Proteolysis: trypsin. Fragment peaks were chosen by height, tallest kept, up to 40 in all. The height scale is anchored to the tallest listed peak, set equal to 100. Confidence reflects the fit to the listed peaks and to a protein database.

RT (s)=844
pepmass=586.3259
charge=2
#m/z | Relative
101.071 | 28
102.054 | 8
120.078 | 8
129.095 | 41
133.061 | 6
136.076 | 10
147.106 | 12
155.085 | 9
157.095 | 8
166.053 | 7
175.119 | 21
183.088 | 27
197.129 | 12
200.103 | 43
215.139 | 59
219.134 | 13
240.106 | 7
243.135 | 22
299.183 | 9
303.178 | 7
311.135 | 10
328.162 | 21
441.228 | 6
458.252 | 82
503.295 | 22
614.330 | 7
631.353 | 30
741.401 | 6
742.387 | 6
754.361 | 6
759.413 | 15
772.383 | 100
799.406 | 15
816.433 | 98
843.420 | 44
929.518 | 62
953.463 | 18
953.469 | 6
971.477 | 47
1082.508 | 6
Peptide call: EILGQQSLQR (prob. 99%)
Matched intensity: 42% | Bonds covered: 7 of 9 | Observed mass: 1170.637 Da
Fragment ions:
816.433 y7
929.518 y8
215.139 a2
631.353 y5
101.071 imm Q
503.295 y4
243.135 b2
175.119 y1
799.406 y7-NH3
759.413 y6
102.054 a1
303.178 y2
614.330 y5-NH3
741.401 y6-H2O
742.387 y6-NH3